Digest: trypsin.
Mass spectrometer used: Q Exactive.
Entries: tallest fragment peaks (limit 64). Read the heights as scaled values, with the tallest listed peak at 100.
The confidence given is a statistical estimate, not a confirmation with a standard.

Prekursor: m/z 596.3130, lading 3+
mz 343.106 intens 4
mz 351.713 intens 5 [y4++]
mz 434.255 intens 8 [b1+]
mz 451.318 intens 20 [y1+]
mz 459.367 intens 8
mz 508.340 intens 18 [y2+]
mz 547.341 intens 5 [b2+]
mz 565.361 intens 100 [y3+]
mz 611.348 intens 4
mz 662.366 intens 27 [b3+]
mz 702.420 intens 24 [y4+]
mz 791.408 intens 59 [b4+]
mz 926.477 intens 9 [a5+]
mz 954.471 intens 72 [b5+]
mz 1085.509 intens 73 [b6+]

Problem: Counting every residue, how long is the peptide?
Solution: Length: 10 residues.

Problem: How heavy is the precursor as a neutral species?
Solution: From (m/z − 1.00728) × 3 we get 1785.917 Da.

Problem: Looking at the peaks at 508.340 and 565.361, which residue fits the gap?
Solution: Observed 57.021, residue mass 57.021, matched to glycine (G).

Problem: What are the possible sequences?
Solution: (tmtpro)-ELDEYMHGGK(tmtpro), very strong, 99%

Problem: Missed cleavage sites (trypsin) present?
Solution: No.

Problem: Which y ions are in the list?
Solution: y1, y2, y3 and y4.

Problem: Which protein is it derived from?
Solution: Phosphorylated adapter RNA export protein (PHAX, Q9H814), residues 174 to 183.